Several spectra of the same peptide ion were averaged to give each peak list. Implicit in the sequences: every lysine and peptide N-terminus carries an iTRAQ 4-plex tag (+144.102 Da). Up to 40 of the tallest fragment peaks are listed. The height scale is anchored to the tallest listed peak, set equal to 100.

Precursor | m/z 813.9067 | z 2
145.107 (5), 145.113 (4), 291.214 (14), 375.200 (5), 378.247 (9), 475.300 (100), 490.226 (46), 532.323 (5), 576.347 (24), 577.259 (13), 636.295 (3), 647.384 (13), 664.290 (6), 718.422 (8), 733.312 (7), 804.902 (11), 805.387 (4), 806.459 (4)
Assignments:
291.214	y1
378.247	y2
475.300	y3
576.347	y4
647.384	y5
718.422	y6
375.200	b2
490.226	b3
577.259	b4
664.290	b5
733.312	b6-H2O
636.295	a5
804.902	p-H2O++
805.387	p-NH3++
145.107	intact tag
Call: ETDSSSASAATPSK
Estimated confidence: very high
Modified residues: only the fixed ones
Elemental formula: C60[13C]6H111N17[15N]2O28
Share of listed intensity explained: 95%
Backbone bonds with an ion: 10 of 13
Order not shown by the fragments: E1-T2, S6-S8

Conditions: Species: Plasmodium falciparum. The peptide ions were fragmented by HCD.